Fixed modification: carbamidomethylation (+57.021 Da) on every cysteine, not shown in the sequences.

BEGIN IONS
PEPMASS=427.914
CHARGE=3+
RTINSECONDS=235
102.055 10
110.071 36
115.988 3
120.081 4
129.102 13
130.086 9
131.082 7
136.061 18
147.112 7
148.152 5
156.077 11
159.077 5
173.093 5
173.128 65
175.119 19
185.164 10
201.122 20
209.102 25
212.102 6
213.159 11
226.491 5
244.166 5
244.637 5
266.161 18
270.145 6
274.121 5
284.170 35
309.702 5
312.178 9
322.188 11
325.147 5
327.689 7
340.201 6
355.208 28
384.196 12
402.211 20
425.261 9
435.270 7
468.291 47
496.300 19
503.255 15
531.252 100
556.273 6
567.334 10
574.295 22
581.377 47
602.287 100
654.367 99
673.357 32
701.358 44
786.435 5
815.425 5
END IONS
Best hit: RSGTEAVLIAHK, probability 0.99
Calculated mass: 1280.7201 Da
Explained intensity: 65%
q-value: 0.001
Annotated peaks:
imm. E	102.055
imm. H	110.071
y1-H2O	129.102
y1-NH3	130.086
internal-GT-CO	131.082
y1	147.112
internal-GT	159.077
internal-VL-CO	185.164
internal-AH	209.102
internal-VL	213.159
y2-H2O	266.161
y2	284.170
internal-IAH	322.188
y3	355.208
b4-H2O	384.196
b4	402.211
internal-LIAH	435.270
y4	468.291
a5	503.255
b5	531.252
a6	574.295
y5	581.377
b6	602.287
a7	673.357
b7	701.358

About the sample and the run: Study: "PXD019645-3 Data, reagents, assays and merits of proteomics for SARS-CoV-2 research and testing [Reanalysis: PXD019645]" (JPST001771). Recorded for this sample: material: cells. Digestion protease: trypsin. Recorded on Orbitrap Fusion Lumos.